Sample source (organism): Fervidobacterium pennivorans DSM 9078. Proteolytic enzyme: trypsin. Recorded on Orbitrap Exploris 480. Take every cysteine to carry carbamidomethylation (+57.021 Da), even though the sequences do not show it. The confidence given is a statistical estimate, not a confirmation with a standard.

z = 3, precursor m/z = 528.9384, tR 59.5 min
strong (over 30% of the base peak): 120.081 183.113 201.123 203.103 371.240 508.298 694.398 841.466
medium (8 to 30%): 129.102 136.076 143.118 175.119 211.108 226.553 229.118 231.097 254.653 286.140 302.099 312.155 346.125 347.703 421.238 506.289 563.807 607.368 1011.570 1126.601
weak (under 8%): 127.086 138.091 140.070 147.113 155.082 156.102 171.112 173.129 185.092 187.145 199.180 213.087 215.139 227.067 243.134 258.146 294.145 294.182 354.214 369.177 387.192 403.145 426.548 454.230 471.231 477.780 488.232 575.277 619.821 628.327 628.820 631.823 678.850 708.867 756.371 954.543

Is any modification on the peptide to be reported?
No modification to report.

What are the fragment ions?
175.119,y1+ +R
371.240,y3+ +PV
508.298,y4+ +H
254.653,y4++
607.368,y5+ +V
694.398,y6+ +S
347.703,y6++
841.466,y7+ +F
421.238,y7++
954.543,y8+ +L
477.780,y8++
1011.570,y9+ +G
506.289,y9++
1126.601,y10+ +D
563.807,y10++
628.327,y11++ +E
678.850,y12++ +T
229.118,b2+ +EV
354.214,y3-NH3+
211.108,b2-H2O+
312.155,b3-H2O+
201.123,a2+
143.118,int GL-CO
171.112,int GL
203.103,int TE-CO
213.087,int TE-H2O
231.097,int TE
286.140,int DGL
302.099,int EDG
346.125,int TED
403.145,int TEDG
471.231,int FSVH
120.081,imm. F

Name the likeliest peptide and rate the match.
{"EVTEDGLFSVHPVR": "99%"}

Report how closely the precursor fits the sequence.
Calculated m/z: 528.9387; error: -0.6 ppm.